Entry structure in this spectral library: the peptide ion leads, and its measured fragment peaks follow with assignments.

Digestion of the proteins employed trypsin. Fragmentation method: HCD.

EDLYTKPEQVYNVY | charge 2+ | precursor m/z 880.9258
101.071=9 = imm. Q
129.102=29
130.086=8
132.077=13
136.076=100 = imm. Y
147.113=23
182.081=15 = y1
186.123=31
214.118=24
215.139=21
226.082=16
227.065=10 = b2-H2O
230.149=15
243.108=28
243.134=35
245.076=45 = b2
260.197=24
278.113=45
281.149=18 = y2
332.158=8
337.114=10
340.148=10 = b3-H2O
354.140=13
355.162=15 = internal-PEQ
357.176=16 = internal-EQV
358.160=34 = b3
371.169=9
373.280=10
374.203=14
377.182=19 = y3-H2O
454.228=16 = internal-PEQV
485.236=15
502.327=12
582.322=17
584.302=9
604.258=14 = b5-H2O
613.294=8
617.350=9
622.268=12 = b5
683.372=13
731.335=13 = internal-PEQVYN
764.420=11
790.385=8 = b13²⁺
830.403=13
846.432=13
859.429=8
878.460=18
958.465=8
960.474=16
975.477=9
976.469=9 = b8
992.503=54
1059.548=7
1086.506=10 = b9-H2O
1091.573=14
1104.523=16 = b9
1123.539=11
1148.594=78
1185.568=13 = b10-H2O
1203.587=30 = b10
1259.619=25
1276.650=21
1387.666=8
1480.695=9 = b12
Probability correct: 99%